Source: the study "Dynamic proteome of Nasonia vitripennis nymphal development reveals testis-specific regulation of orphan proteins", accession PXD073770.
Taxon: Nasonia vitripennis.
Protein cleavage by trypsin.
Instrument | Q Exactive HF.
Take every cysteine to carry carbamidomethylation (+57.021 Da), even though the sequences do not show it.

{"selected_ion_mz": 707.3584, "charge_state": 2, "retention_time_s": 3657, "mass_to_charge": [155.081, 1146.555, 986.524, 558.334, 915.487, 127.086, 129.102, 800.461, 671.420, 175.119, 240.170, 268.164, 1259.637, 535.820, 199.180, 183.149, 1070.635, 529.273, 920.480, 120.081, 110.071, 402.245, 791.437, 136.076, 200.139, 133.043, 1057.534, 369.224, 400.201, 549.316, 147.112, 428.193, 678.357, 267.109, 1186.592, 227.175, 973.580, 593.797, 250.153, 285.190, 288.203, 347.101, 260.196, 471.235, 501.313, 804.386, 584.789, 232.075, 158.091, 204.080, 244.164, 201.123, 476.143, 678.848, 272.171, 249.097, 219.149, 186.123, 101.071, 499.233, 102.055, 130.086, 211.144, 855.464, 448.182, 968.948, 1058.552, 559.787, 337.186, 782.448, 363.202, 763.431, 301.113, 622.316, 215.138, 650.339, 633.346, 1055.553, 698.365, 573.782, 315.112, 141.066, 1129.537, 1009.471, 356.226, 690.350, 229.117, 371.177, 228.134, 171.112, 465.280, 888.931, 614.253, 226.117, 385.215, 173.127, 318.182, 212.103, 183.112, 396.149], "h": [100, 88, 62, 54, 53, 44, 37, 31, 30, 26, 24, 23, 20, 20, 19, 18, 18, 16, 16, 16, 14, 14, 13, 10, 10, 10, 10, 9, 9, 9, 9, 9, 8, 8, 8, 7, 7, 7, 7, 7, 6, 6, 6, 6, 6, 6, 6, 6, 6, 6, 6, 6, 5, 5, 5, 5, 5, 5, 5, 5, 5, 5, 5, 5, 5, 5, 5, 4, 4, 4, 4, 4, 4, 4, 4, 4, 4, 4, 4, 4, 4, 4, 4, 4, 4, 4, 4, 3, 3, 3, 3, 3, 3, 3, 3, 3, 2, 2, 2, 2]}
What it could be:
  GPICADEIGVNLR | firm
Mods: only the fixed ones; Molecular formula: C59H100N18O20S; Calculated monoisotopic mass: 1412.7082 Da; Precursor mass error: -4.2 ppm; Share of listed intensity explained: 63%; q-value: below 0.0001; Stretches of unproven order: none
Matched peaks: immonium E = 102.055, a2 = 127.086, immonium C(cam) = 133.043, b2 = 155.081, y1-NH3 = 158.091, int. IG = 171.112, y1 = 175.119, int. PI-CO = 183.149, int. NL-CO = 200.139, int. CA-CO = 204.080, int. PI = 211.144, int. NL = 228.134, int. CA = 232.075, a3 = 240.170, b3-H2O = 250.153, b3 = 268.164, y2 = 288.203, int. CAD = 347.101, int. PIC = 371.177, y3-NH3 = 385.215, a4 = 400.201, y3 = 402.245, b4 = 428.193, a5 = 471.235, int. CADE = 476.143, b5 = 499.233, y4 = 501.313, y5 = 558.334, y10^2 = 573.782, b6 = 614.253, y6 = 671.420, y12^2 = 678.848, y7-H2O = 782.448, y7 = 800.461, y8 = 915.487, y9 = 986.524, y10-NH3 = 1129.537, y10 = 1146.555, y11 = 1259.637